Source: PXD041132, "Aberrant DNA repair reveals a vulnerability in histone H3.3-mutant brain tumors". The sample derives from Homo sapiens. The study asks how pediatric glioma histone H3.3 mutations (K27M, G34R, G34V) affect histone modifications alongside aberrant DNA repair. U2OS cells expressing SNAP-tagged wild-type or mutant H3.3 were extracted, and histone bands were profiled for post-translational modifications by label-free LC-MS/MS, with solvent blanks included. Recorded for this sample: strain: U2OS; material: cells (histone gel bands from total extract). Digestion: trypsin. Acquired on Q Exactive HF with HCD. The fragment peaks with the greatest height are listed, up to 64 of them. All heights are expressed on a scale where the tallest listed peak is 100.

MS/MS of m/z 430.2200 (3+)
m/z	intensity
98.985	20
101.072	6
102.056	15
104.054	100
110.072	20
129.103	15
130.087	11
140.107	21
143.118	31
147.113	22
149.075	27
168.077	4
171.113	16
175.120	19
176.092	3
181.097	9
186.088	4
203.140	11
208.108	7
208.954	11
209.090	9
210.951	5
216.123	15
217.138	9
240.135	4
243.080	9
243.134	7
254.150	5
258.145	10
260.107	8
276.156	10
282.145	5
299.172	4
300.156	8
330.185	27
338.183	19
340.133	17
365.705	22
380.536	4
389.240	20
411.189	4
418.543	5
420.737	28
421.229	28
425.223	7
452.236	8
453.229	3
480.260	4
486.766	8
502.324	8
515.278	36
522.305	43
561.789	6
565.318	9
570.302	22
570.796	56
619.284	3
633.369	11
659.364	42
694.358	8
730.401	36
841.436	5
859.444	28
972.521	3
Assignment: MQGLEAHK[+56.0262]YR
Estimated confidence: 0.90
Also possible: n/a
PTMs: propionylation on K8
Formula: C56H89N17O16S
Precursor mass error: -0.9 ppm
Bonds covered: 8 of 9
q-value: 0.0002
Interpreted peaks:
175.120 → y1+
338.183 → y2+
522.305 → y3+
659.364 → y4+
330.185 → y4++
730.401 → y5+
365.705 → y5++
859.444 → y6+
972.521 → y7+
486.766 → y7++
515.278 → y8++
260.107 → b2+
841.436 → y6-H2O+
570.302 → y9-H2O++
570.796 → y9-NH3++
243.080 → b2-NH3+
143.118 → int GL-CO
171.113 → int GL
186.088 → int QG
243.134 → int LE
282.145 → int GLE-H2O
299.172 → int QGL
300.156 → int GLE
101.072 → imm Q
102.056 → imm E
104.054 → imm M
110.072 → imm H